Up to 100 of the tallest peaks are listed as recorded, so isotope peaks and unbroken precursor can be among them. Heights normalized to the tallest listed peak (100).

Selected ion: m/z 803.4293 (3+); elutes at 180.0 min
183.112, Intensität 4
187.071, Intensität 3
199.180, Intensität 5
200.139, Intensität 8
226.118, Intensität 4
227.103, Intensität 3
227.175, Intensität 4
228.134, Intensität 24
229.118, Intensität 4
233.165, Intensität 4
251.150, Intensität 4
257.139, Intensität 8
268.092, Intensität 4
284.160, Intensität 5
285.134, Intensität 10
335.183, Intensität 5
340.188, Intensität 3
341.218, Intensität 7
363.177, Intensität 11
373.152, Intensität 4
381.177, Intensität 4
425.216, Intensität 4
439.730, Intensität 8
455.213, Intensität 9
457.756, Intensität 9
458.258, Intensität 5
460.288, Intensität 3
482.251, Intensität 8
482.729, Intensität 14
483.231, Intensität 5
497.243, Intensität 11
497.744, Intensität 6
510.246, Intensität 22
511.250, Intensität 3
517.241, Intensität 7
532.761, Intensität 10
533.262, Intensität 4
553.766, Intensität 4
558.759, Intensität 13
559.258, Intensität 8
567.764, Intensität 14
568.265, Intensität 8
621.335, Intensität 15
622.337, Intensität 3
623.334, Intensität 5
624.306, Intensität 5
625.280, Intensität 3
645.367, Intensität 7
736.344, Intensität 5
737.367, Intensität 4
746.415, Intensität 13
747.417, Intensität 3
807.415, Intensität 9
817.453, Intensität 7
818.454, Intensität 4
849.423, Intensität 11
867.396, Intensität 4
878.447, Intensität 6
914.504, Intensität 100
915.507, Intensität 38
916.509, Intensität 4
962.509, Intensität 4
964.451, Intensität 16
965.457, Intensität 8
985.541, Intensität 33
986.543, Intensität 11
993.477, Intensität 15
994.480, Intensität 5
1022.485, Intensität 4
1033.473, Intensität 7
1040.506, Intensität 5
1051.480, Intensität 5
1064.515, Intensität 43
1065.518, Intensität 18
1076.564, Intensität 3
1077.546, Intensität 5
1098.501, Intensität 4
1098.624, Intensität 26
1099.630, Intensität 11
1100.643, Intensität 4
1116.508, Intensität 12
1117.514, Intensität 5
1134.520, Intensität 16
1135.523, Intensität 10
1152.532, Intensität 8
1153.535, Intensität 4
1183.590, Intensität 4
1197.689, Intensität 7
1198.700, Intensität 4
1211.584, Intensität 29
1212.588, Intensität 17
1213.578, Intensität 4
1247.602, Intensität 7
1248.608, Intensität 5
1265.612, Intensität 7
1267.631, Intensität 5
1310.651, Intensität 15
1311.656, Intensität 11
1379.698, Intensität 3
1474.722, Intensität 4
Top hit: HIALGEWADAFVIAPATANTLAR
ID confidence: near certain
Close rivals: none
PTMs: none
Molecular formula: C110H170N30O31
Calculated monoisotopic mass: 2407.2648 Da
Precursor mass error: +0.5 ppm
Matched intensity: 55%
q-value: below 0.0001
From protein: Coenzyme A biosynthesis bifunctional protein CoaBC (dfp, Q8KFW3)
Location: 77-99
Protein's organism: Chlorobaculum tepidum
Interpreted peaks:
| m/z | ion |
|---|---|
| 187.07 | internal-GE |
| 251.15 | b2 |
| 373.15 | internal-GEW |
| 439.73 | b8^2+ |
| 457.76 | y9^2+ |
| 458.26 | y9^2+ M+1 |
| 460.29 | y4 |
| 497.24 | b9^2+ |
| 497.74 | b9^2+ M+1 |
| 532.76 | b10^2+ |
| 533.26 | b10^2+ M+1 |
| 621.34 | b6 |
| 622.34 | b6 M+1 |
| 645.37 | y6 |
| 746.42 | y7 |
| 747.42 | y7 M+1 |
| 807.42 | b7 |
| 817.45 | y8 |
| 818.45 | y8 M+1 |
| 878.45 | b8 |
| 914.50 | y9 |
| 915.51 | y9 M+1 |
| 916.51 | y9 M+2 |
| 985.54 | y10 |
| 986.54 | y10 M+1 |
| 993.48 | b9 |
| 994.48 | b9 M+1 |
| 1064.52 | b10 |
| 1065.52 | b10 M+1 |
| 1098.62 | y11 |
| 1099.63 | y11 M+1 |
| 1183.59 | a11 |
| 1197.69 | y12 |
| 1198.70 | y12 M+1 |
| 1211.58 | b11 |
| 1212.59 | b11 M+1 |
| 1310.65 | b12 |
| 1311.66 | b12 M+1 |

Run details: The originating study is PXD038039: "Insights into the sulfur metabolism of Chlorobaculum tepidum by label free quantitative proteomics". Source species: Chlorobaculum tepidum TLS. Sample details: material: whole cell lysate; time: 40 hours post incubation. Digestion protease: trypsin. Fragment ions were generated by HCD.